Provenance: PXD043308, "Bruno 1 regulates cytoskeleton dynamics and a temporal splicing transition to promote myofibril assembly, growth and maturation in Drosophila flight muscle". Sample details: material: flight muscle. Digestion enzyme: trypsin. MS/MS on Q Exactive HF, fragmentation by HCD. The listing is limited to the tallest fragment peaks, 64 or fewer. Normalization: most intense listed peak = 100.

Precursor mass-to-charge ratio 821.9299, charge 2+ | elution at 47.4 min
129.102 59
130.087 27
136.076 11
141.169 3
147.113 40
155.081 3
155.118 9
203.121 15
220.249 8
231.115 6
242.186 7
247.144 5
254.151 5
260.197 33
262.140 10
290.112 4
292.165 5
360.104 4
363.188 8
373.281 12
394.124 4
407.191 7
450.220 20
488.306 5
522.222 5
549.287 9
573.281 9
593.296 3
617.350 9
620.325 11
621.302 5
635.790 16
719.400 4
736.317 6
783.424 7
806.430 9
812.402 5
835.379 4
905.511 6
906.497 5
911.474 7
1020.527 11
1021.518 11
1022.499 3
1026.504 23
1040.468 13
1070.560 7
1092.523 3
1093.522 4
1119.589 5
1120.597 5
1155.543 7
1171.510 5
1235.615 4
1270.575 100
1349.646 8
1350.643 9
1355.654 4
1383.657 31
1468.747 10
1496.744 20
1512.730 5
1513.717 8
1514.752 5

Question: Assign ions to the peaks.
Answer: 147.11 is y1; 260.20 is y2; 373.28 is y3; 488.31 is y4; 617.35 is y5; 231.12 is b2; 573.28 is b5; 783.42 is b7; 911.47 is b8; 1026.50 is b9; 1155.54 is b10; 1270.58 is b11; 635.79 is b11++; 1383.66 is b12; 1496.74 is b13; 129.10 is y1-H2O; 130.09 is y1-NH3; 242.19 is y2-H2O; 203.12 is a2; 1355.65 is a12; 1468.75 is a13; 360.10 is internal DED

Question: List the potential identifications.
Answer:
1. VMGERPIQDEDILK (near certain)
Likely interfering peptide: KYDDVDVSVAVSTDK/2 at m/z 820.90, with 262.14 is y2; 292.17 is b2; 363.19 is y3; 407.19 is b3; 450.22 is y4; 522.22 is b4; 549.29 is y5; 620.33 is y6; 736.32 is b6; 806.43 is y8; 835.38 is b7; 1020.53 is y10; 1092.52 is b10; 1119.59 is y11; 1349.65 is y13